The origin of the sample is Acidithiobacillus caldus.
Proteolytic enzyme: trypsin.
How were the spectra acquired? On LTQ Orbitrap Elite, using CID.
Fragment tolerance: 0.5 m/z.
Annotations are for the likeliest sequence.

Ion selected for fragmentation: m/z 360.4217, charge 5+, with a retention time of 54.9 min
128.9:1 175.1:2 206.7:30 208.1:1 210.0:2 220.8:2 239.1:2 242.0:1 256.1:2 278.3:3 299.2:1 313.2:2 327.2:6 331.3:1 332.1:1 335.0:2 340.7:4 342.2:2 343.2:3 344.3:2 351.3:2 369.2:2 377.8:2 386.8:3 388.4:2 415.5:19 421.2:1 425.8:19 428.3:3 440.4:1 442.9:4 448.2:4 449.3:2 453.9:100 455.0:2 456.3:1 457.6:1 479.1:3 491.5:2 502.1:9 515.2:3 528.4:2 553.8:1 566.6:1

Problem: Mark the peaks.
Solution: y9++ (502.1) | y11+++ (415.5) | b3+ (327.2) | b5++ (278.3)

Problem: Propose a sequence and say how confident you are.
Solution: VRALDLKPGDRVLFAK
Estimated confidence: 0.95

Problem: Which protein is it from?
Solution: Co-chaperonin GroES (groES, A0A1E7YR33), residues 54 to 69.

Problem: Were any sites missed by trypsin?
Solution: n = 2; after R2 and R11.